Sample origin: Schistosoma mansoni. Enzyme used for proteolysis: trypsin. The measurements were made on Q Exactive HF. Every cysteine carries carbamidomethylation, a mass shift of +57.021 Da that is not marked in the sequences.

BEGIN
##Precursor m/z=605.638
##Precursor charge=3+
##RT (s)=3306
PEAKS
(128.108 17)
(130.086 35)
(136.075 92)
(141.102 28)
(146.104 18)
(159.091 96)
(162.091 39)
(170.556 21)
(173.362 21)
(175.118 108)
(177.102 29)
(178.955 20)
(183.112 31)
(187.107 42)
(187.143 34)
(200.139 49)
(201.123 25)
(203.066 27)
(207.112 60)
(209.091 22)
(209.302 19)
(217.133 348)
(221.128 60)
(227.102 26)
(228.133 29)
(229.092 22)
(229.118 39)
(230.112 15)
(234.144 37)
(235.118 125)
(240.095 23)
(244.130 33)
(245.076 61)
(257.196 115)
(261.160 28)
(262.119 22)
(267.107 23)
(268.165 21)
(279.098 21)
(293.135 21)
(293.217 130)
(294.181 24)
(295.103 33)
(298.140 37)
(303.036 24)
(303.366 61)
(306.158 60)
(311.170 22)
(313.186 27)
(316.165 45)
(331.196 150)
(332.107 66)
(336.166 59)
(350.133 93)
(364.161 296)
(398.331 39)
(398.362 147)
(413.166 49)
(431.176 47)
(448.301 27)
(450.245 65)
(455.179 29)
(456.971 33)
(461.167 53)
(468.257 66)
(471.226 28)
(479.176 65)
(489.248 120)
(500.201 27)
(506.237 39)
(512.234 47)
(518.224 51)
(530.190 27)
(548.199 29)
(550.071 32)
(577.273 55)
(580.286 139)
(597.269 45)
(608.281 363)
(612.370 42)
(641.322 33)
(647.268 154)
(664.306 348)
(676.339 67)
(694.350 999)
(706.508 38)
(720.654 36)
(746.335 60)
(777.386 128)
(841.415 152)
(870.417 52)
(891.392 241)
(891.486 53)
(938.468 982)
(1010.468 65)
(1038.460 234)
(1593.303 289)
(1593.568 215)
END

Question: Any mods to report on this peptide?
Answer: No reportable modification.

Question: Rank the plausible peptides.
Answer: FSDEVSVIPFPEHPSK
Certainty: 99%

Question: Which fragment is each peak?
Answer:
y6 694.350
y8 938.468
internal PFPEH 608.281
internal PEH 364.161
b6-H2O 647.268
y7 841.415
y3 331.196
b3 350.133
y6-H2O 676.339
internal SDE 332.107
y4 468.257
y4-H2O 450.245
b4 479.176
b7-H2O 746.335
a2 207.112
b4-H2O 461.167
internal SDEV 431.176
y2 234.144
y1-NH3 130.086
internal PFPE 471.226
y3-H2O 313.186

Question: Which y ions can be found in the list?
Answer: y2, y3, y4, y6, y7 and y8.

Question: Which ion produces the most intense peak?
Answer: Ion: y6. m/z: 694.350. Corresponds to the last 6 residues (PEHPSK), charge 1+.

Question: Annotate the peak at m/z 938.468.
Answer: The peak at m/z 938.468 comes from y8, that is, the last 8 residues (PFPEHPSK), charge 1+.

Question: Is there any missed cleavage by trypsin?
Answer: None were missed.